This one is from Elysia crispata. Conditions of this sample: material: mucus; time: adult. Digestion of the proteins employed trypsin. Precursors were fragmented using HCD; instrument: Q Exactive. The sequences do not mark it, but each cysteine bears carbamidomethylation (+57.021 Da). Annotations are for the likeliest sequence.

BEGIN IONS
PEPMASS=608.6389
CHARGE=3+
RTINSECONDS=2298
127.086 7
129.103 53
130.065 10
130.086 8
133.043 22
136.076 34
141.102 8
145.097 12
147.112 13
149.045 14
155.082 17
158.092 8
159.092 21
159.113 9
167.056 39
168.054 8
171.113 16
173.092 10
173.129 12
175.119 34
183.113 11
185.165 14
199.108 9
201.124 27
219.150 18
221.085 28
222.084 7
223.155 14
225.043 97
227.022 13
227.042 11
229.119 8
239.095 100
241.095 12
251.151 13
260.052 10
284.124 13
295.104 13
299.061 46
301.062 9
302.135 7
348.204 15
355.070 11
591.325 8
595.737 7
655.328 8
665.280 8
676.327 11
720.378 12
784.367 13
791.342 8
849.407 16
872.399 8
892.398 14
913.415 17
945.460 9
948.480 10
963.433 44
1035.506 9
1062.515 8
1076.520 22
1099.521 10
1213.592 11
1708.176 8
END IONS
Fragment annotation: 175.119 is y(1) +R, 676.327 is y(5), 791.342 is y(6) +D, 892.398 is y(7) +T, 963.433 is y(8) +A, 1076.520 is y(9) +I, 173.092 is b(2) +AT, 302.135 is b(3) +E, 158.092 is y(1)-17, 655.328 is y(11)-17(2+), 155.082 is b(2)-18, 284.124 is b(3)-18, 145.097 is a(2), 133.043 is imm(C(cam))
Suggested sequence: ATEVPLHIATDNLNCR
Est. probability: 99%
PTMs: only the fixed ones; Matched intensity: 21%; Bond coverage: 8 of 15; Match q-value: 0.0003; Protein's organism: Elysia crispata